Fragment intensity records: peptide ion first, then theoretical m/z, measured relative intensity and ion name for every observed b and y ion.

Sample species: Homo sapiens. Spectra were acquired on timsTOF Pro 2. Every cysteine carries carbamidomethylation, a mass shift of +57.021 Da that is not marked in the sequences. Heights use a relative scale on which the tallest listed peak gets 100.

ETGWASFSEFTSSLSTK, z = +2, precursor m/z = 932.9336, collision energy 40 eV
248.160 <100> (y2)
335.193 <70> (y3)
448.277 <36> (y4)
474.198 <85> (b4)
535.309 <82> (y5)
545.235 <99> (b5)
622.341 <69> (y6)
632.267 <27> (b6)
723.388 <20> (y7)
779.336 <9> (b7)
870.457 <86> (y8)
995.411 <29> (b9)
999.499 <20> (y9)
1086.531 <98> (y10)
1233.600 <29> (y11)
1320.632 <11> (y12)
1391.669 <47> (y13)

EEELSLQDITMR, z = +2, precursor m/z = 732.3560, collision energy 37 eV
259.092 <77> (b2)
306.159 <65> (y2)
388.135 <100> (b3)
407.207 <31> (y3)
501.219 <57> (b4)
520.291 <17> (y4)
588.251 <35> (b5)
635.318 <37> (y5)
701.335 <14> (b6)
763.377 <81> (y6)
876.461 <35> (y7)
944.421 <33> (b8)
963.493 <92> (y8)
1076.577 <8> (y9)
1205.620 <8> (y10)

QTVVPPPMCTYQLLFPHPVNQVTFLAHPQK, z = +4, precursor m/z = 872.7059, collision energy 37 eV
230.114 <56> (b2)
329.182 <49> (b3)
428.250 <73> (b4)
509.283 <75> (y4)
525.303 <43> (b5)
580.320 <61> (y5)
622.356 <47> (b6)
739.909 <93> (y13^2+)
850.449 <44> (b8)
856.965 <47> (y15^2+)
930.499 <62> (y16^2+)
941.520 <46> (y8)
987.041 <100> (y17^2+)
1010.480 <51> (b9)
1043.583 <39> (y18^2+)
1107.613 <38> (y19^2+)
1111.527 <40> (b10)
1168.647 <46> (y10)
1189.144 <55> (y20^2+)
1282.690 <41> (y11)